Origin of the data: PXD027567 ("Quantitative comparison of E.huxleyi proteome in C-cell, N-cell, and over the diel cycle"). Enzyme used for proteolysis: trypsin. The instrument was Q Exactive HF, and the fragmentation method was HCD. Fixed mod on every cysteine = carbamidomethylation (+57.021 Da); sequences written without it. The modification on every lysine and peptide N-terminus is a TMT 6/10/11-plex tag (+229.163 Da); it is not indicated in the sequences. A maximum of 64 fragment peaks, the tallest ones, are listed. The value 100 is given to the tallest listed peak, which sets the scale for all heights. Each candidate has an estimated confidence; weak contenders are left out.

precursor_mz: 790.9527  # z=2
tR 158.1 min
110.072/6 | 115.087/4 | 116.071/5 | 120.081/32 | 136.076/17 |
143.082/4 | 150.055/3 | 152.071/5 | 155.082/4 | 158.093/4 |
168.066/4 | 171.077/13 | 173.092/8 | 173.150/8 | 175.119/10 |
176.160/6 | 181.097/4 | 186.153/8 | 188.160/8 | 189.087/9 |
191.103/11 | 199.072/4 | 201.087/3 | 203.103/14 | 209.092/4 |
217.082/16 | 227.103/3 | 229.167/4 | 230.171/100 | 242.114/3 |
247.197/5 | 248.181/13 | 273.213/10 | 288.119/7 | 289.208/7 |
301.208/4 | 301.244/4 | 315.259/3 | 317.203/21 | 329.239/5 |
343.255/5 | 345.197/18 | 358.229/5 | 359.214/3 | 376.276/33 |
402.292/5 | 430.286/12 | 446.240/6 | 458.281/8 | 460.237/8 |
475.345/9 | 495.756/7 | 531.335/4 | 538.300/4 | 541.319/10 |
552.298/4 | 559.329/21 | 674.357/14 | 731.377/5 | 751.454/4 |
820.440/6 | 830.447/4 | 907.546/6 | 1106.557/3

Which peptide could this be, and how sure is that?
* SIEDGVFEVK (confidence 0.99)

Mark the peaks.
m/z 120.081: F immonium
m/z 230.171: whole tag
m/z 289.208: a1
m/z 317.203: b1
m/z 376.276: y1
m/z 402.292: a2
m/z 430.286: b2
m/z 475.345: y2
m/z 531.335: a3
m/z 541.319: b3-H2O
m/z 559.329: b3
m/z 674.357: b4
m/z 731.377: b5
m/z 751.454: y4
m/z 830.447: b6
m/z 907.546: y6
m/z 1106.557: b8

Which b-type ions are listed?
b1, b2, b3, b4, b5, b6 and b8.